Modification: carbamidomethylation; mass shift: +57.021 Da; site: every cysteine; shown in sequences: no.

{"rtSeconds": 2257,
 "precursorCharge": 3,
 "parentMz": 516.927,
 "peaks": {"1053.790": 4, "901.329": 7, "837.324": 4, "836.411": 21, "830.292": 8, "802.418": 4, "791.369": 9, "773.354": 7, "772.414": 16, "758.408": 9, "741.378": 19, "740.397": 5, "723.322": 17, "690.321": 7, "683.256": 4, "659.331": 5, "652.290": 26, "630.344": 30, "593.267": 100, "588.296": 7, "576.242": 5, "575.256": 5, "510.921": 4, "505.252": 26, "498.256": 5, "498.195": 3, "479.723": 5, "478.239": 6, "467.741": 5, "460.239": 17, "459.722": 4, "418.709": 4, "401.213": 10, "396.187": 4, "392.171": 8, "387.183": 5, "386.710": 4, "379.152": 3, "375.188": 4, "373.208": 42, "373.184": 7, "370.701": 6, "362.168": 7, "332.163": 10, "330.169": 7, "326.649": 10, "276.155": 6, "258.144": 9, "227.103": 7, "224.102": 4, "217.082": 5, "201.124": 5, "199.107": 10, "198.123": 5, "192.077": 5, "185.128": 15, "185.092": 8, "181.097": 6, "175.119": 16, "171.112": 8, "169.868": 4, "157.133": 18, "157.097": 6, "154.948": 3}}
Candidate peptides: {"RYGTDPTQGLSPEK": "99%"}
Modifications: none
Chemical formula: C66H105N19O24
Monoisotopic mass: 1547.7580 Da
Share of listed intensity explained: 54%
Residues the ladder does not order: R1-T4, G9-L10, E13-K14
Fragment ions: 593.267 is b5 | 373.208 is y3 | 630.344 is y6 | 741.378 is y7-NH3 | 460.239 is y4 | 199.107 is int(PT) | 258.144 is y2-H2O | 791.369 is b7 | 758.408 is y7 | 185.092 is int(SP) | 171.112 is int(GL) | 227.103 is int(PE) | 773.354 is b7-H2O | 690.321 is b6 | 181.097 is int(PT-H2O) | 478.239 is b4 | 276.155 is y2 | 157.097 is int(SP-CO) | 370.701 is y7-H2O²⁺ | 576.242 is b5-NH3 | 740.397 is y7-H2O | 217.082 is int(TD) | 479.723 is b9-H2O²⁺ | 201.124 is int(LS) | 387.183 is b7-H2O²⁺ | 575.256 is b5-H2O | 396.187 is b7²⁺ | 510.921 is prec-H2O³⁺

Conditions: Organisms in this study: Homo sapiens and Doryteuthis pealeii. Digestion enzyme: trypsin. Instrument = Orbitrap Exploris 480; fragmentation = HCD.